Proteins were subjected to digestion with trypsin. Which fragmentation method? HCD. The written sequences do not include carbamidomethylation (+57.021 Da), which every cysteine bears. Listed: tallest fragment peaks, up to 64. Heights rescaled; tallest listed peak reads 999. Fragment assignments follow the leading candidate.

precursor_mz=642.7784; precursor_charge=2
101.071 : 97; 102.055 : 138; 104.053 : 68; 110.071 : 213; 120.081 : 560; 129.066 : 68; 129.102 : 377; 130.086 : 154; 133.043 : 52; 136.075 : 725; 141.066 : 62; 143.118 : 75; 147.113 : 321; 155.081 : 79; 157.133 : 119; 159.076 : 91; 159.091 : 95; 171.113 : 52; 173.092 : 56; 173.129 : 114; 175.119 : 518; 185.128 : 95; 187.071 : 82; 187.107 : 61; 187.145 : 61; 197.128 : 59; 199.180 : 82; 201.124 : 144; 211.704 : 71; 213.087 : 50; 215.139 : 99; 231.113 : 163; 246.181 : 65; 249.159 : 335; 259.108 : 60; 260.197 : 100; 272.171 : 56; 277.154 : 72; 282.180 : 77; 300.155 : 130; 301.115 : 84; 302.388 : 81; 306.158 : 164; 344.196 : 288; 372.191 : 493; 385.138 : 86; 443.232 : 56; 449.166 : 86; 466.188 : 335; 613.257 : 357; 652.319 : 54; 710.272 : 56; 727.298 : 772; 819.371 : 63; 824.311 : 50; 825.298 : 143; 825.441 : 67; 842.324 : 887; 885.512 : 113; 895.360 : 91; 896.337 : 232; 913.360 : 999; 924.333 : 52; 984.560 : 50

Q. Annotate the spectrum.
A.
101.071: immonium Q
104.053: immonium M
120.081: immonium F
133.043: immonium C(cam)
157.133: internal IA-CO
159.076: internal AD-CO
175.119: y1
185.128: internal IA
187.071: internal AD
231.113: a2
259.108: b2
300.155: internal IAD
301.115: internal ADN
306.158: y2
344.196: a3
372.191: b3
443.232: b4
449.166: y3-NH3
466.188: y3
613.257: y4
710.272: y5-NH3
727.298: y5
819.371: b7
824.311: y6-H2O
825.298: y6-NH3
842.324: y6
895.360: y7-H2O
896.337: y7-NH3
913.360: y7

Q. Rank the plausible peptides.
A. [-17.0265]-QFIADNFCMR (0.99)

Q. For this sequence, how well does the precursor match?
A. Computed m/z 642.7786, giving -0.4 ppm error.